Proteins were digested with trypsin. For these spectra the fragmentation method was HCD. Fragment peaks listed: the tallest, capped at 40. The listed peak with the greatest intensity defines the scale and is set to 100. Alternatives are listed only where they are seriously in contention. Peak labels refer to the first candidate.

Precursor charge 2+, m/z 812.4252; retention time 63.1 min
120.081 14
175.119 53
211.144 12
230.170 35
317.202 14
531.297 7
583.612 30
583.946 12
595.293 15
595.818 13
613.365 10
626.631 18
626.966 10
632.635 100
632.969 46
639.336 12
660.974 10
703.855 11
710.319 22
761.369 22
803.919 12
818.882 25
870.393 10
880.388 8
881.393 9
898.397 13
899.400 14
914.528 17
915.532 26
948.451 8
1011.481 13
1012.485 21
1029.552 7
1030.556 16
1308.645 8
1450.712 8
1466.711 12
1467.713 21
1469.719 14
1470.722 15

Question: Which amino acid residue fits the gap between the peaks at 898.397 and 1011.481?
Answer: A gap of 113.084 fits leucine or isoleucine (L/I), residue mass 113.084.

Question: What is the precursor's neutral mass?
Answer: That works out to 1622.836 Da: (m/z − 1.00728) × 2.

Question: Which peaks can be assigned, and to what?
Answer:
y1 175.119
tag ion 230.170
b1 317.202
b3 595.293
y5 613.365
b4 710.319
b6-H2O 880.388
b6-H2O isotope 881.393
b6 898.397
b6 isotope 899.400
y8 914.528
b7 1011.481
y9 1029.552

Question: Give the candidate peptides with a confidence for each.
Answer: [+229.1629]-SYDDSTLPLIDR (0.99)

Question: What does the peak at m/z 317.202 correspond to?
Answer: The m/z 317.202 peak is b1, meaning the first residue (S), charge 1+.